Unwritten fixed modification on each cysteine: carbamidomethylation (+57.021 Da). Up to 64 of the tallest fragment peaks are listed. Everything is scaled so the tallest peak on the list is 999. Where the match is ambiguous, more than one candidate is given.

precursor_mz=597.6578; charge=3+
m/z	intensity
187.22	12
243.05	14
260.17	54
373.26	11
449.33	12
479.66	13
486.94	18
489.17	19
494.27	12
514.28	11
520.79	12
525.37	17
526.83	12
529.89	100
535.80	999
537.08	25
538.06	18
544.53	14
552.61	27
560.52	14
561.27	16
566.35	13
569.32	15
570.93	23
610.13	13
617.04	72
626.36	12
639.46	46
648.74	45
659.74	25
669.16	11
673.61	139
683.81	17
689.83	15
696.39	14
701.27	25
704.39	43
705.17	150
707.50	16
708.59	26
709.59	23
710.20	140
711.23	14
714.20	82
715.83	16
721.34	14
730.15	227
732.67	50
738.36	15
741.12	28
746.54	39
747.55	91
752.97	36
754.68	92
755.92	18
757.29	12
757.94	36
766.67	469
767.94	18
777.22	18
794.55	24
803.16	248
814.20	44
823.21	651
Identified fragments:
260.17: y2 +LQ
639.46: y11(2+)
705.17: y12(2+) +M
754.68: y13(2+) +V
803.16: y14(2+) +P
535.80: y14(3+)
710.20: b13(2+)
766.67: b14(2+) +I
823.21: b15(2+) +L
529.89: y14-18(3+)
Best hit: DAPVMIDHAIRQAILQ (very strong, 99%)
PTMs: none | Theoretical neutral mass: 1789.9509 Da | Explained intensity: 65% | Protein match: Probable pyruvate decarboxylase Pdc101 (pdc101, Q92345) | Position in protein: 149-164 | Taxon: Schizosaccharomyces pombe | Precursor neutral mass: 1789.952 Da | Termini: one end was not made by the enzyme | Residues whose order the peaks leave open: D1-A2, I6-A13

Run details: Taxonomy: Schizosaccharomyces pombe OY26. The sample: strain: oy26; material: whole cell lysate; extract: in-gel digest with GluC. Digestion of the proteins employed Glu-C. Acquisition: CID on LTQ Orbitrap Elite. Fragment tolerance: 0.5 m/z.